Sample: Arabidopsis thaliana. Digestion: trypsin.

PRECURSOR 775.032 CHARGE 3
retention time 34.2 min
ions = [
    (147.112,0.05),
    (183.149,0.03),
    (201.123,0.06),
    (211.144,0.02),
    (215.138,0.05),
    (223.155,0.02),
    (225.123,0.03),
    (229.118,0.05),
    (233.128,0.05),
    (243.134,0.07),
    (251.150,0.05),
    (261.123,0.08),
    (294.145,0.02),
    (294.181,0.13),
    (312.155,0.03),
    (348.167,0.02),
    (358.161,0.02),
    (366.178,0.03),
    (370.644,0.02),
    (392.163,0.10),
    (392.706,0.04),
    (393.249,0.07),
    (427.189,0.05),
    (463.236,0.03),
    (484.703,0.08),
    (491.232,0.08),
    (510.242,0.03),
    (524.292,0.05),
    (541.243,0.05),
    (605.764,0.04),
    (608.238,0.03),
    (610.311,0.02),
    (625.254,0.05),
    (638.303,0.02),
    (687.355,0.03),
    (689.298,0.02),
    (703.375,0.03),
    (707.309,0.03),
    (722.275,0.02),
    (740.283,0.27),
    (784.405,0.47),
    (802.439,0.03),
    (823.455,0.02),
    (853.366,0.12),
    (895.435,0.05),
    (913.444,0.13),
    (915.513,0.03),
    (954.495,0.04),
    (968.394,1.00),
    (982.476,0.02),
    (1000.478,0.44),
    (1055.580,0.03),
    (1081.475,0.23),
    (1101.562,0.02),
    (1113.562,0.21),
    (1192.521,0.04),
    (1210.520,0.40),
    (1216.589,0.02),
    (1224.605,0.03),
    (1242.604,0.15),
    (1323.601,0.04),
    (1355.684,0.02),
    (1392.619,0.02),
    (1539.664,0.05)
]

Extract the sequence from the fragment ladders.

Neutral precursor mass: 2322.074 Da, from m/z 775.032 at charge 3+.

y series read C-terminus first; origin at water plus a proton (19.018):
y1 147.112: +128.094 = K
y2 294.181: +147.069 = F
y3 393.249: +99.068 = V
y4 524.292: +131.043 = M
y5 687.355: +163.063 = Y
y6 784.405: +97.050 = P
y7 913.444: +129.039 = E
y8 1000.478: +87.034 = S
y9 1113.562: +113.084 = L/I
y10 1242.604: +129.042 = E
y11 1355.684: +113.080 = L/I
Intact peptide (MH+) less the final y ion: 967.40 = unidentified residues

The b-ion series, read from the N-terminus, with a start of 1.007 (one proton):
b2 251.150: +250.143 = maybe H + L/I; order not shown
b3 366.178: +115.028 = D
b? 625.254: +259.076 = unidentified residues
b? 740.283: +115.029 = D
b? 853.366: +113.083 = L/I
b? 968.394: +115.028 = D
b? 1081.475: +113.081 = L/I
b? 1210.520: +129.045 = E
b? 1323.601: +113.081 = L/I
b? 1539.664: +216.063 = maybe D + T, or E + S; order not shown

The steps fix <gap 250.143>D<gap 259.076>DLDLELSEPYMVFK, where a mass stands for residues that they leave open. L stands for leucine or isoleucine, which have the same mass.

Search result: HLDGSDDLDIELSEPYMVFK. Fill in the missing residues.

HL accounts for the 250.143 gap (calc. 250.143).
GSD accounts for the 259.076 gap (calc. 259.080).
Calculated mass 2322.073 Da; observed 2322.074 Da.

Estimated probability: 99%
Explained peaks:
147.112 → y1
201.123 → LS internal
215.138 → IE-CO internal
223.155 → a2
225.123 → IE-H2O internal
229.118 → LD internal
233.128 → PY-CO internal
243.134 → IE internal
251.150 → b2
261.123 → PY internal
294.181 → y2
348.167 → b3-H2O
358.161 → DIE internal
366.178 → b3
370.644 → b7++
392.163 → PYM internal
392.706 → y6++
393.249 → y3
427.189 → b8++
484.703 → b9++
491.232 → PYMV internal
524.292 → y4
541.243 → b10++
605.764 → b11++
625.254 → b6
638.303 → PYMVF internal
687.355 → y5
722.275 → b7-H2O
740.283 → b7
784.405 → y6
853.366 → b8
895.435 → y7-H2O
913.444 → y7
968.394 → b9
982.476 → y8-H2O
1000.478 → y8
1081.475 → b10
1113.562 → y9
1210.520 → b11
1224.605 → y10-H2O
1242.604 → y10
1323.601 → b12
1355.684 → y11
1392.619 → b13-H2O
1539.664 → b14